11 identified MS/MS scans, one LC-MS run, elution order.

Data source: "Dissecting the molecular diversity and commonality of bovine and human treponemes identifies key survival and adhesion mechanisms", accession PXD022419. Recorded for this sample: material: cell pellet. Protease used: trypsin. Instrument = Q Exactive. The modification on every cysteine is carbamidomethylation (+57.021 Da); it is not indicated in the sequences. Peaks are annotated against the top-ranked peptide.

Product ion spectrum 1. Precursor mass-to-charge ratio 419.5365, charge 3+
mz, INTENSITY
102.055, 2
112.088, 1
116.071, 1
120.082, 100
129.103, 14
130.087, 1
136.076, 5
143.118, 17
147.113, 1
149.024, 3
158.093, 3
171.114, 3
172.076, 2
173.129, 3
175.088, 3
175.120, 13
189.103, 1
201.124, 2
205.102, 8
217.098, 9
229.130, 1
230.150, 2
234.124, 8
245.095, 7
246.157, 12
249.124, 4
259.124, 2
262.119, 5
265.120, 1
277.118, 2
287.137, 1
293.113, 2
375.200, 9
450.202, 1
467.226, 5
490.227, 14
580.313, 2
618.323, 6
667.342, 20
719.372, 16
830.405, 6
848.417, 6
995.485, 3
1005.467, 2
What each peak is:
* 175.120 = y1
* 246.157 = y2
* 375.200 = y3
* 490.227 = y4
* 618.323 = y5
* 719.372 = y6
* 848.417 = y7
* 995.485 = y8
* 262.119 = b2
* 158.093 = y1-NH3
* 229.130 = y2-NH3
* 830.405 = y7-H2O
* 245.095 = b2-NH3
* 234.124 = a2
* 230.150 = internal TK
* 249.124 = internal FE-CO
* 277.118 = internal FE
* 102.055 = Imm-E
* 112.088 = Imm-R-NH3
* 120.082 = Imm-F
Peptide: FNFETKDEAR (0.99)
Mods: none
Calculated mass: 1255.5833 Da
Bond coverage: 8 of 9
Stretches of unproven order: F1-N2

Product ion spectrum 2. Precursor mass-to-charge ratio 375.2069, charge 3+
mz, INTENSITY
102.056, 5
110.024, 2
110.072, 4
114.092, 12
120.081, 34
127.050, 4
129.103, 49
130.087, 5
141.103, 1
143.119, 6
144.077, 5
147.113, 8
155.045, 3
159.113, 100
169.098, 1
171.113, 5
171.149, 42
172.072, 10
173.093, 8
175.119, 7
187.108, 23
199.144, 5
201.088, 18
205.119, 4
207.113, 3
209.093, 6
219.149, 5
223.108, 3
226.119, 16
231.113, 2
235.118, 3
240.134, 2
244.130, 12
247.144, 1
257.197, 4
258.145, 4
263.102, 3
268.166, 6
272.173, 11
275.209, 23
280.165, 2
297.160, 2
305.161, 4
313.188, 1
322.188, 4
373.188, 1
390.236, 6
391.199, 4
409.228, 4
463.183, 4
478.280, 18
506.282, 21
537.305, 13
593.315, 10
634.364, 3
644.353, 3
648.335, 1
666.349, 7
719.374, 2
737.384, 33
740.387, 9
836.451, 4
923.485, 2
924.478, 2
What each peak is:
* 175.119 = y1
* 272.173 = y2
* 409.228 = y3
* 205.119 = y3++
* 506.282 = y4
* 593.315 = y5
* 297.160 = y5++
* 740.387 = y6
* 172.072 = b2
* 155.045 = b2-NH3
* 144.077 = a2
* 110.072 = Imm-H
* 120.081 = Imm-F
Peptide: NGIVFSPHPR (0.99)
Mods: none
Calculated mass: 1122.5934 Da
Bond coverage: 7 of 9
Stretches of unproven order: N1-G2, I3-V4
Probably mixed in: VVSVAEFDKK (3+), giving y1 147.113, b2 199.144, y2 275.209, y3 390.236, y4 537.305, y5 666.349, y6 737.384, y7 836.451, y8 923.485

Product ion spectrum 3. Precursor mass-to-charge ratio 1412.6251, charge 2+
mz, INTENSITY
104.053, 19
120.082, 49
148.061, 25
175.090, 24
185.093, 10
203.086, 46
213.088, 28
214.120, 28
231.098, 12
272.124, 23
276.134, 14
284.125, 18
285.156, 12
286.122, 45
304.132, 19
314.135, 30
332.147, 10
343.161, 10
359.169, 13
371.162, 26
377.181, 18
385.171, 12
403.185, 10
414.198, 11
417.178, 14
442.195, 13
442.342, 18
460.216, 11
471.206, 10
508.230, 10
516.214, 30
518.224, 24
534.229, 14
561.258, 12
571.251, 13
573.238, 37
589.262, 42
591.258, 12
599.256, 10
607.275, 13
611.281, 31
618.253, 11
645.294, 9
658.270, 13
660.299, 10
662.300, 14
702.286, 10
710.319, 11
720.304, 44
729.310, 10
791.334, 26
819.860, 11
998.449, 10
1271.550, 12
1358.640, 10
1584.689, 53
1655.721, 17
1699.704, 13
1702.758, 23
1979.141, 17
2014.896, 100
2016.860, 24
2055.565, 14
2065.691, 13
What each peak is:
* 148.061 = y1
* 561.258 = y6
* 1358.640 = y14
* 1702.758 = y18
* 203.086 = b2
* 304.132 = b3
* 534.229 = b5
* 272.124 = y3-H2O
* 343.161 = y4-H2O
* 414.198 = y5-H2O
* 286.122 = b3-H2O
* 516.214 = b5-H2O
* 573.238 = b6-H2O
* 720.304 = b7-H2O
* 791.334 = b8-H2O
* 175.090 = a2
* 276.134 = a3
* 214.120 = internal AAA
* 285.156 = internal AAAA
* 314.135 = internal PSE
* 332.147 = internal TET
* 377.181 = internal TGFA
* 385.171 = internal APSE
* 403.185 = internal ATET
* 104.053 = Imm-M
* 120.082 = Imm-F
Peptide: MATETGFAPSEGSEAAREQGGQAEAAAAE (0.90)
Mods: none
Calculated mass: 2823.2253 Da
Bond coverage: 7 of 28
Stretches of unproven order: M1-A2, E4-T5, G6-E11, G12-A15, A16-A23, E24-A28

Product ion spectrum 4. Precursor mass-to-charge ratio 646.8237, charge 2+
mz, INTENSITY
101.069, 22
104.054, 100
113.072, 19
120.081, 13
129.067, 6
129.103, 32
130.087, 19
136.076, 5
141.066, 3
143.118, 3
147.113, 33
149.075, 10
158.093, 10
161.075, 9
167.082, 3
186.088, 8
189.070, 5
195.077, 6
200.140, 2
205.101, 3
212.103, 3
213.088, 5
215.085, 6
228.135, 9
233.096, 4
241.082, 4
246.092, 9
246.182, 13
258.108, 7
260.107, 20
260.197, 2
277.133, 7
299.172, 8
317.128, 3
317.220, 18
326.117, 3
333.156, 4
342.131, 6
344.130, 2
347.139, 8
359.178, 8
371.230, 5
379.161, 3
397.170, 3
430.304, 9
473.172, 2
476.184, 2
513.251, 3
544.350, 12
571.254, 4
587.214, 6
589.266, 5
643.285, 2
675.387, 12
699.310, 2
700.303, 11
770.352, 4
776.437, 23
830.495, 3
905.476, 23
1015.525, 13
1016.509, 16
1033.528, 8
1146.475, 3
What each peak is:
* 147.113 = y1
* 246.182 = y2
* 317.220 = y3
* 430.304 = y4
* 544.350 = y5
* 675.387 = y6
* 776.437 = y7
* 905.476 = y8
* 129.067 = b2
* 260.107 = b3
* 129.103 = y1-H2O
* 130.087 = y1-NH3
* 1015.525 = y9-H2O
* 1016.509 = y9-NH3
* 161.075 = internal GM-CO
* 189.070 = internal GM
* 200.140 = internal NL-CO
* 205.101 = internal TM-CO
* 215.085 = internal TM-H2O
* 228.135 = internal NL
* 233.096 = internal TM
* 246.092 = internal MN
* 258.108 = internal QE
* 299.172 = internal NLA
* 317.128 = internal GMQ
* 347.139 = internal TMN
* 359.178 = internal MNL
* 476.184 = internal ETMN
* 104.054 = Imm-M
Peptide: AGMQETMNLAVK (0.99)
Mods: none
Calculated mass: 1291.6264 Da
Bond coverage: 10 of 11
Stretches of unproven order: A1-G2

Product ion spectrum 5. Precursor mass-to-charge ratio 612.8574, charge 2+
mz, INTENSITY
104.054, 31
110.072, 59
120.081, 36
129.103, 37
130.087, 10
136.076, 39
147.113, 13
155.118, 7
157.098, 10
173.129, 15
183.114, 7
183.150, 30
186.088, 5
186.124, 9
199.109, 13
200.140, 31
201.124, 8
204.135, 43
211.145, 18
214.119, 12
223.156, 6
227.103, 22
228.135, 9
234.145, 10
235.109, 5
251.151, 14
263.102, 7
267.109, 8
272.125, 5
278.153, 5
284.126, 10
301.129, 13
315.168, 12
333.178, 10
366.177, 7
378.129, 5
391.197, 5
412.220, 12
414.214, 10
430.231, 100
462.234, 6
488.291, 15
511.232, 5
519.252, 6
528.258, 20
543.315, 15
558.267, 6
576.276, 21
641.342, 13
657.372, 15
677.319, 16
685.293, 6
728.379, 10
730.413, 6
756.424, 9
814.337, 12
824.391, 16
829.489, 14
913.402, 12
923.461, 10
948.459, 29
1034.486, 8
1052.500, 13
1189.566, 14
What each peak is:
* 147.113 = y1
* 278.153 = y2
* 488.291 = y4
* 730.413 = y6
* 829.489 = y7
* 186.088 = b2
* 129.103 = y1-H2O
* 130.087 = y1-NH3
* 104.054 = Imm-M
Peptide: ANPIVLEPIMK (0.90)
Mods: none
Calculated mass: 1223.6948 Da
Bond coverage: 6 of 10
Stretches of unproven order: A1-N2, P3-I4, L6-E7, P8-I9
Probably mixed in: VGDFDLHEVFTGGGGNSK (3+), giving b2 157.098, y2 234.145, b3 272.125, y5 462.234, y6 519.252, y7 576.276, y8 677.319, y9 824.391, b8 913.402, y10 923.461, y11 1052.500, y12 1189.566

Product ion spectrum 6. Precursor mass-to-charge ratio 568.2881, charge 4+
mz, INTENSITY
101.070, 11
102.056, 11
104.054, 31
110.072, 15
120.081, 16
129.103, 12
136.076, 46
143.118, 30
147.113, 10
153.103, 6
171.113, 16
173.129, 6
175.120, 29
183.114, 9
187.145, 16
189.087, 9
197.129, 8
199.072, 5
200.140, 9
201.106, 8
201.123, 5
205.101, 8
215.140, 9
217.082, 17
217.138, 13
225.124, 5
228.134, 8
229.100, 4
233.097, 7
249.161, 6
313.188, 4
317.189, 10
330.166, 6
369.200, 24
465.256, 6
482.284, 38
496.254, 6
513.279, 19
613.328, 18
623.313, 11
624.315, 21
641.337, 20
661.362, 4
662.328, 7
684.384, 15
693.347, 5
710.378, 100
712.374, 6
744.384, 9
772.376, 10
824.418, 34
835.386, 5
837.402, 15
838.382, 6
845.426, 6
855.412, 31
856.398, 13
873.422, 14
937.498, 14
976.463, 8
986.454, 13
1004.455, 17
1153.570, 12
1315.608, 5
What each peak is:
* 175.120 = y1
* 369.200 = y3
* 482.284 = y4
* 613.328 = y5
* 710.378 = y6
* 824.418 = y7
* 937.498 = y8
* 1153.570 = y10
* 513.279 = b4
* 641.337 = b5
* 772.376 = b6
* 873.422 = b7
* 1004.455 = b8
* 465.256 = y4-NH3
* 693.347 = y6-NH3
* 225.124 = b2-NH3
* 496.254 = b4-NH3
* 624.315 = b5-NH3
* 855.412 = b7-H2O
* 856.398 = b7-NH3
* 986.454 = b8-H2O
* 1315.608 = b11-H2O
* 101.070 = a1
* 744.384 = a6
* 845.426 = a7
* 143.118 = internal LG-CO
* 171.113 = internal LG
* 173.129 = internal LS-CO
* 183.114 = internal LS-H2O
* 189.087 = internal SE-CO
* 199.072 = internal SE-H2O
* 200.140 = internal IN-CO
* 201.106 = internal PM-CO
* 201.123 = internal LS
* 205.101 = internal MT-CO
* 217.082 = internal SE
* 228.134 = internal IN
* 229.100 = internal PM
* 233.097 = internal MT
* 330.166 = internal LSE
* 102.056 = Imm-E
* 104.054 = Imm-M
* 110.072 = Imm-H
Peptide: QLRDQMTMLSEINPMLGHR (0.99)
Mods: none
Calculated mass: 2269.1130 Da
Bond coverage: 13 of 18
Stretches of unproven order: Q1-D4, S10-E11, G17-H18

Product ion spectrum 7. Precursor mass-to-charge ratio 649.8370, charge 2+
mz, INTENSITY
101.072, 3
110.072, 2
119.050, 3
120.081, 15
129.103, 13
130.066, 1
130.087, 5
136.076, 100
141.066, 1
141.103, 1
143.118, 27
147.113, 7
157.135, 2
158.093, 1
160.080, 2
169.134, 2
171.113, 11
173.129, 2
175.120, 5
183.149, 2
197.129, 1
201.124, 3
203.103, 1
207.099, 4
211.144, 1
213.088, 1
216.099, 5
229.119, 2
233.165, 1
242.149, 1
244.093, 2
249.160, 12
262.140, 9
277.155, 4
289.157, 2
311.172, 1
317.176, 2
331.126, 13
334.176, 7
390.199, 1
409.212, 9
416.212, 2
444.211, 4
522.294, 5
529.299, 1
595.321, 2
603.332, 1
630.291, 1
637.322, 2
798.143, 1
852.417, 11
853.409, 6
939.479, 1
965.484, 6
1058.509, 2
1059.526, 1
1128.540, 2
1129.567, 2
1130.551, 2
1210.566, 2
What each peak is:
* 147.113 = y1
* 262.140 = y2
* 409.212 = y3
* 522.294 = y4
* 637.322 = y5
* 852.417 = y7
* 965.484 = y8
* 1128.540 = y9
* 171.113 = b2
* 334.176 = b3
* 129.103 = y1-H2O
* 130.087 = y1-NH3
* 143.118 = a2
* 173.129 = internal LS-CO
* 201.124 = internal LS
* 216.099 = internal SQ
* 229.119 = internal DL
* 244.093 = internal QD
* 249.160 = internal LY-CO
* 277.155 = internal LY
* 331.126 = internal SQD
* 444.211 = internal LSQD
* 101.072 = Imm-Q
* 120.081 = Imm-F
* 136.076 = Imm-Y
Peptide: GLYLSQDLFDK (0.99)
Mods: none
Calculated mass: 1297.6554 Da
Bond coverage: 8 of 10
Stretches of unproven order: G1-L2, S5-Q6

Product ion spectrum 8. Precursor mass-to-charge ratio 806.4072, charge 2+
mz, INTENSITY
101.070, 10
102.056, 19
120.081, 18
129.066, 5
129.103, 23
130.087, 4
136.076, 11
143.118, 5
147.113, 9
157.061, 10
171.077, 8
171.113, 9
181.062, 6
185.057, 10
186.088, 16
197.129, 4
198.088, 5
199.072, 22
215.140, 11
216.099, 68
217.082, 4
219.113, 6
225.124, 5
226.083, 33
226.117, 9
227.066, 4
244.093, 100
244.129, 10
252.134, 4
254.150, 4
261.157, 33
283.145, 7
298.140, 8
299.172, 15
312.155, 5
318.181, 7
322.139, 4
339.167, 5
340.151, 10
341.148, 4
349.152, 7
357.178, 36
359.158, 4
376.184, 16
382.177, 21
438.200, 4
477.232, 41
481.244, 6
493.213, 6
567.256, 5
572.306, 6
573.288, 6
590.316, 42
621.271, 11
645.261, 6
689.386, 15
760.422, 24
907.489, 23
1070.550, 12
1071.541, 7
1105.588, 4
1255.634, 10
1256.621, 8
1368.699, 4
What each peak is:
* 147.113 = y1
* 261.157 = y2
* 376.184 = y3
* 477.232 = y4
* 590.316 = y5
* 689.386 = y6
* 760.422 = y7
* 907.489 = y8
* 1070.550 = y9
* 1255.634 = y11
* 244.093 = b2
* 357.178 = b3
* 129.103 = y1-H2O
* 130.087 = y1-NH3
* 244.129 = y2-NH3
* 359.158 = y3-NH3
* 572.306 = y5-H2O
* 573.288 = y5-NH3
* 226.083 = b2-H2O
* 227.066 = b2-NH3
* 339.167 = b3-H2O
* 340.151 = b3-NH3
* 216.099 = a2
* 143.118 = internal LG-CO
* 171.113 = internal LG
* 186.088 = internal GQ
* 197.129 = internal LT-H2O
* 199.072 = internal TD-H2O
* 215.140 = internal LT
* 217.082 = internal TD
* 219.113 = internal FA
* 299.172 = internal LGQ
* 318.181 = internal FAV
* 349.152 = internal GQY
* 382.177 = internal YFA
* 481.244 = internal YFAV
* 101.070 = Imm-Q
* 102.056 = Imm-E
* 120.081 = Imm-F
* 136.076 = Imm-Y
Peptide: NELGQYFAVLTDNK (0.99)
Mods: none
Calculated mass: 1610.7940 Da
Bond coverage: 11 of 13
Stretches of unproven order: N1-E2, G4-Q5

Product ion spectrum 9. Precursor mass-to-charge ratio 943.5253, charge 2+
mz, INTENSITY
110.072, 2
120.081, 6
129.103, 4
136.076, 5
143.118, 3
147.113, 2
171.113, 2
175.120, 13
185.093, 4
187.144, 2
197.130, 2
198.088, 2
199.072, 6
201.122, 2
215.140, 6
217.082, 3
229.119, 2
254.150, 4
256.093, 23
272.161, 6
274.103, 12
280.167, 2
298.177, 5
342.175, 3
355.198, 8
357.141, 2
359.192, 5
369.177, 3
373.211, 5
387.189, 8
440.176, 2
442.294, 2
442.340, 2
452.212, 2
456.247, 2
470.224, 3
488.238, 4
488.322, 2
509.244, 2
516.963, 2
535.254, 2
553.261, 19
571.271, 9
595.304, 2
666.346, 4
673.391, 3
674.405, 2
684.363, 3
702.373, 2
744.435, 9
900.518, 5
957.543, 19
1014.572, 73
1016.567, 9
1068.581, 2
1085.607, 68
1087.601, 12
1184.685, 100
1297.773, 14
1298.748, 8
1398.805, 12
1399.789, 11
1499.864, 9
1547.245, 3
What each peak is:
* 175.120 = y1
* 488.322 = y4
* 673.391 = y6
* 744.435 = y7
* 900.518 = y9
* 957.543 = y10
* 1014.572 = y11
* 1085.607 = y12
* 1184.685 = y13
* 1297.773 = y14
* 1398.805 = y15
* 1499.864 = y16
* 217.082 = b2
* 274.103 = b3
* 387.189 = b4
* 488.238 = b5
* 702.373 = b7
* 1068.581 = y12-NH3
* 199.072 = b2-H2O
* 256.093 = b3-H2O
* 369.177 = b4-H2O
* 470.224 = b5-H2O
* 571.271 = b6-H2O
* 684.363 = b7-H2O
* 359.192 = a4
* 143.118 = internal GL-CO
* 171.113 = internal GL
* 187.144 = internal LT-CO
* 197.130 = internal LT-H2O
* 201.122 = internal SL
* 215.140 = internal LT
* 254.150 = internal TGL-H2O
* 272.161 = internal TGL
* 373.211 = internal TGLT
Peptide: DTGLTTIVAGGGVAANSLLR (0.99)
Mods: none
Calculated mass: 1885.0269 Da
Bond coverage: 14 of 19
Stretches of unproven order: D1-T2, G12-V13, A15-N16, S17-L19

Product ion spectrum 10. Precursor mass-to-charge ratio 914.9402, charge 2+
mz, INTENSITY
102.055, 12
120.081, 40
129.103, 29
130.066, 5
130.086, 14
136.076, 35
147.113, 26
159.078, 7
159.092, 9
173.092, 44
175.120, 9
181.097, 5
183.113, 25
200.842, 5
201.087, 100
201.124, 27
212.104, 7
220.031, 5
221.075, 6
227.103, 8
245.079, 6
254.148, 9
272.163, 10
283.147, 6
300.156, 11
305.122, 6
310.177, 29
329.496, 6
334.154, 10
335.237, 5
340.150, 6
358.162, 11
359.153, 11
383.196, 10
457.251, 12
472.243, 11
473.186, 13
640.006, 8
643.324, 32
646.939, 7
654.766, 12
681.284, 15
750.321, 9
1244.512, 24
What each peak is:
* 147.113 = y1
* 310.177 = y2
* 457.251 = y3
* 643.324 = y4
* 201.087 = b2
* 472.243 = b5
* 129.103 = y1-H2O
* 130.086 = y1-NH3
* 383.196 = b4-H2O
* 173.092 = a2
* 159.078 = internal SA
* 183.113 = internal IS-H2O
* 201.124 = internal IS
* 245.079 = internal DE
* 254.148 = internal ISA-H2O
* 272.163 = internal ISA
* 300.156 = internal AID
* 334.154 = internal WF
* 340.150 = internal IDE-H2O
* 358.162 = internal IDE
* 473.186 = internal IDED
* 102.055 = Imm-E
* 120.081 = Imm-F
* 136.076 = Imm-Y
* 159.092 = Imm-W
Peptide: AEISAIDEDIEWFYK (0.90)
Mods: none
Calculated mass: 1827.8567 Da
Bond coverage: 6 of 14
Stretches of unproven order: A1-E2, I3-A5, I6-E11

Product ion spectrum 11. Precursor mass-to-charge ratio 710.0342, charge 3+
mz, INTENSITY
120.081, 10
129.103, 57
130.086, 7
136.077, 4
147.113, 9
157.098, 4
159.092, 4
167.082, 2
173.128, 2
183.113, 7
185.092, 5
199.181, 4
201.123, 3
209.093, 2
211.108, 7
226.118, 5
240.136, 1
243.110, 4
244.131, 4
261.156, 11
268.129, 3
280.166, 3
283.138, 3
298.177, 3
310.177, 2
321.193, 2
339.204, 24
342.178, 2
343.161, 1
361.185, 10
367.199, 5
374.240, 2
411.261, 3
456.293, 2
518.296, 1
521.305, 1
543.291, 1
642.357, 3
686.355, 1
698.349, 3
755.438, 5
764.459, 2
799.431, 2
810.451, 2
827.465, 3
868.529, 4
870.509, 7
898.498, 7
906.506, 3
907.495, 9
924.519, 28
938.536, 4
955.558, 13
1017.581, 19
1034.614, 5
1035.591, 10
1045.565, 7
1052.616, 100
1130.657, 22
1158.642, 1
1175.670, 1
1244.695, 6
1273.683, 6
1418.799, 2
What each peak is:
* 147.113 = y1
* 310.177 = y2
* 243.110 = b2
* 342.178 = b3
* 698.349 = b6
* 129.103 = y1-H2O
* 130.086 = y1-NH3
* 136.077 = Imm-Y
Peptide: NQVENIISLIDSYDTLYK (0.85)
Mods: none
Calculated mass: 2127.0736 Da
Bond coverage: 5 of 17
Stretches of unproven order: N1-Q2, E4-I6, I7-L16